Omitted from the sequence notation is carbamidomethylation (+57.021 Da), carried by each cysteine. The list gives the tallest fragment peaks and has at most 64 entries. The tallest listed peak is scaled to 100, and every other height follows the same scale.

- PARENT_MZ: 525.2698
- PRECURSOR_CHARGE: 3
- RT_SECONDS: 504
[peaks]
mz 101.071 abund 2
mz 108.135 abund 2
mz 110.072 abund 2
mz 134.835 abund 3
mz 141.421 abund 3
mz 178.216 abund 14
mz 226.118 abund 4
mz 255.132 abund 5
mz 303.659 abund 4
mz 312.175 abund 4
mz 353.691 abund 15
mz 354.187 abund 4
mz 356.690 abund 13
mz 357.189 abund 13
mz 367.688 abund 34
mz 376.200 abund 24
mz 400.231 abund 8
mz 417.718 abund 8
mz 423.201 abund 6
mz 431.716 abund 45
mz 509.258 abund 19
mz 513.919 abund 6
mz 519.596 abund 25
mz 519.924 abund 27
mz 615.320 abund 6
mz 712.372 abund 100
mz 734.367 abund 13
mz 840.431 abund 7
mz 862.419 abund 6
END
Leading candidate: HRSQPQQPSQPQR - confident, 99%
Modified residues: none
Formula: C64H104N26O21
Calculated mass: 1572.7869 Da
Error: +0.4 ppm
Intensity explained: 78%
Bonds covered: 6 of 12
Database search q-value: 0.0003
Residues the ladder does not order: H1-Q4, S9-Q10, P11-R13
Ions assigned: y3+ = 400.231; y5+ = 615.320; y6+ = 712.372; y6++ = 356.690; y7+ = 840.431; b4+ = 509.258; b4++ = 255.132; b5++ = 303.659; b6+ = 734.367; b6++ = 367.688; b7+ = 862.419; b7++ = 431.716; b7-NH3++ = 423.201; precursor-NH3+++ = 519.596; int QP = 226.118; imm. Q = 101.071; imm. H = 110.072; precursor-NH3+++ isotope = 519.924

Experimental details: Instrument: Orbitrap Fusion ETD; fragmentation: HCD. Material: synthetic peptides.